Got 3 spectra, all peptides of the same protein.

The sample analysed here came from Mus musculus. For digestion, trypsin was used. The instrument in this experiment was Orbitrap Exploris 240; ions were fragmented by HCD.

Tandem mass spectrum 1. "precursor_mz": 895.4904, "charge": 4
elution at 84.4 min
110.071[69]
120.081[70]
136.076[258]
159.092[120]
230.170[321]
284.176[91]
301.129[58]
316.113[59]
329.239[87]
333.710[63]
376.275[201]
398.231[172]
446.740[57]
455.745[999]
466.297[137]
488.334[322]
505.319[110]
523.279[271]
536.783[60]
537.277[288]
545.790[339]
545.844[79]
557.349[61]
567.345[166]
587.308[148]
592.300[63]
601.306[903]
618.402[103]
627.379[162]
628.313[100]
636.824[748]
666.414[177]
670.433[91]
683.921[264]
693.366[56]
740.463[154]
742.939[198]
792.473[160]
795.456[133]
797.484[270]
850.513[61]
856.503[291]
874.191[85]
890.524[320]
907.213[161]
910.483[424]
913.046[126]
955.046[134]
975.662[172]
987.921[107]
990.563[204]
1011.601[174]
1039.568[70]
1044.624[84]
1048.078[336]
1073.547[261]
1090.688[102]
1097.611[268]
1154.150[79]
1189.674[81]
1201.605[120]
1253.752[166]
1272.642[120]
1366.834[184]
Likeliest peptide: [TMT6plex]-VHTVEDYQAIVDAEWNILYDK[TMT6plex]LEK[TMT6plex]
Estimated confidence: secure
Peaks accounted for: y1 376.275; y2 505.319; y3 618.402; y4 975.662; y4^2+ 488.334; y5 1090.688; y5^2+ 545.844; y6 1253.752; y6^2+ 627.379; y7 1366.834; y7^2+ 683.921; y8^2+ 740.463; y9^2+ 797.484; y10^2+ 890.524; y11^2+ 955.046; y12^2+ 990.563; y13^2+ 1048.078; y14^2+ 1097.611; y15^2+ 1154.150; y16^2+ 1189.674; b1 329.239; b2 466.297; b3 567.345; b3^2+ 284.176; b4 666.414; b4^2+ 333.710; b5 795.456; b5^2+ 398.231; b6 910.483; b6^2+ 455.745; b7 1073.547; b7^2+ 537.277; b8 1201.605; b8^2+ 601.306; b9 1272.642; b9^2+ 636.824; b10^2+ 693.366; y13-17^2+ 1039.568; b6-18^2+ 446.740; b8-18^2+ 592.300; b9-17^2+ 628.313; int WN 301.129; int DAE 316.113; imm(H) 110.071; imm(Y) 136.076; imm(W) 159.092; whole tag 230.170

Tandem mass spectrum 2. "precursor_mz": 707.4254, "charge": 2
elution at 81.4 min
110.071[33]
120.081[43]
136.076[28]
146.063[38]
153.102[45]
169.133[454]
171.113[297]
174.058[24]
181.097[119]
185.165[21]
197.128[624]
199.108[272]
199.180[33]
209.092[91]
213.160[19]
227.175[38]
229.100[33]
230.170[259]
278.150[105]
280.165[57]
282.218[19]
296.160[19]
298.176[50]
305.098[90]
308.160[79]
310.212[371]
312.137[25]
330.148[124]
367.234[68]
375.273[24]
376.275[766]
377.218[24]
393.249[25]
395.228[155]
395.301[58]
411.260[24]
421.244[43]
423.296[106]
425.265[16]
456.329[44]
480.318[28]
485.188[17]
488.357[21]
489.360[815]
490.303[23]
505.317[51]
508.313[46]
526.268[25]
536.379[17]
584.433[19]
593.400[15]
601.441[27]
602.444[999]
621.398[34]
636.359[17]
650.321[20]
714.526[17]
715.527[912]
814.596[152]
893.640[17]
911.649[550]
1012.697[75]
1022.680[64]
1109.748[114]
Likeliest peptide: [Acetyl]-MMPTPVILLK[TMT6plex]
Estimated confidence: secure
Peaks accounted for: y1 376.275; y2 489.360; y3 602.444; y4 715.527; y5 814.596; y6 911.649; y6^2+ 456.329; y7 1012.697; y8 1109.748; b1 174.058; b2 305.098; y3-18 584.433; b4-18 485.188; a1 146.063; int PV-28 169.133; int PT-28 171.113; int PT-18 181.097; int VI-28 185.165; int PV 197.128; int PT 199.108; int IL-28 199.180; int VI 213.160; int IL 227.175; int MP 229.100; int PTP-18 278.150; int TPV-18 280.165; int PTP 296.160; int TPV 298.176; int PVI 310.212; int MPT-18 312.137; int MPT 330.148; int PTPV 395.228; int TPVI 411.260; int PVIL 423.296; int PTPVI 508.313; int PVILL 536.379; int PTPVIL 621.398; whole tag 230.170

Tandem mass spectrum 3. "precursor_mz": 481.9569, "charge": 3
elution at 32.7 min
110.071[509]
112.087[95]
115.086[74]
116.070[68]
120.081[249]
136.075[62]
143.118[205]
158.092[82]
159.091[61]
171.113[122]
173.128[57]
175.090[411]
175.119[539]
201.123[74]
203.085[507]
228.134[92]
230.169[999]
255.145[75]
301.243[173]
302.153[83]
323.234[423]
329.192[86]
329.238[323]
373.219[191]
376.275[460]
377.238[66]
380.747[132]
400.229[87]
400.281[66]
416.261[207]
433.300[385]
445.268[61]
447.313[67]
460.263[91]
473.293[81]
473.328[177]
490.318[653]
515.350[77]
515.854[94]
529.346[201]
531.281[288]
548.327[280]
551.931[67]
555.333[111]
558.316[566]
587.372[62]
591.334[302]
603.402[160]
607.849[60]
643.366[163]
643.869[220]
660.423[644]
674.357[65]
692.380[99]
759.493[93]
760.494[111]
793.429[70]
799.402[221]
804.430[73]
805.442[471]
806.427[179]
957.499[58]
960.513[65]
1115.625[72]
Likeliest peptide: [TMT6plex]-VPEEDLK[TMT6plex]R
Estimated confidence: secure
Peaks accounted for: y1 175.119; y3^2+ 323.234; y4 760.494; y4^2+ 380.747; y5^2+ 445.268; y7 1115.625; y7^2+ 558.316; b1 329.238; b3 555.333; b5 799.402; y1-17 158.092; y2-17 515.350; a1 301.243; imm(R-17) 112.087; whole tag 230.169

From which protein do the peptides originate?
T-complex protein 1 subunit eta (Cct7, P80313).

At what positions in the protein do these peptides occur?
MMPTPVILLK (1-10), VHTVEDYQAIVDAEWNILYDKLEK (257-280), VPEEDLKR (314-321).

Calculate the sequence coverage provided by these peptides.
That is 42 of 544 residues, so 8%.